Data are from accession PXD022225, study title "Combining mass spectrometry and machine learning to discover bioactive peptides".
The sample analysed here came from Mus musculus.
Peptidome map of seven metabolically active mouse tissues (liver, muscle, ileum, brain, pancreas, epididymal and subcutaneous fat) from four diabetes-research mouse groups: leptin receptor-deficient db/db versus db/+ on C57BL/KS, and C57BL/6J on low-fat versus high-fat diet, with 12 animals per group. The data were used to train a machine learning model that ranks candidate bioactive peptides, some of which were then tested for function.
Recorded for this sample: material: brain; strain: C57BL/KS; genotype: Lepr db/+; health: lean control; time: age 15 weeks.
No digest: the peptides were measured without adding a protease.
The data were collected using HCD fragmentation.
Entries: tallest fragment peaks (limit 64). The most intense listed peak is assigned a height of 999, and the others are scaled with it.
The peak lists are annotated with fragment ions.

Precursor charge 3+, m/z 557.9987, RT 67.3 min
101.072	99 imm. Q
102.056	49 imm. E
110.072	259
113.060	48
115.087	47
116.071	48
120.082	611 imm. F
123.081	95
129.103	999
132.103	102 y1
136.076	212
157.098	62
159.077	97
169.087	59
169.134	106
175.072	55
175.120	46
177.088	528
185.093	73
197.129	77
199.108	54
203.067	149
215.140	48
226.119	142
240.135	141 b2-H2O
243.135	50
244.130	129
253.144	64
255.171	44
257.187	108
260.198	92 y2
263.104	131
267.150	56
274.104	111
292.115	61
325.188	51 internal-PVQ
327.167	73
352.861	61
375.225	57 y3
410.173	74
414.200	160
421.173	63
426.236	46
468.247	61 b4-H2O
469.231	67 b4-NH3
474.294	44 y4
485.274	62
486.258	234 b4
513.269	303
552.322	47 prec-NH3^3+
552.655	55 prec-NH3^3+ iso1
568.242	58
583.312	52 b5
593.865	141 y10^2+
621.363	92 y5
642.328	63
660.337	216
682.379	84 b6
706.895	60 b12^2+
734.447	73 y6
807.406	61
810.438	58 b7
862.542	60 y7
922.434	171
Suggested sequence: KELDPVQKLFVDKI
ID confidence: 0.99
Other contenders: none
Modifications: none
Calculated monoisotopic mass: 1670.9607 Da
Backbone bonds with an ion: 10 of 13
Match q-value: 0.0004
Stretches of unproven order: K1-D4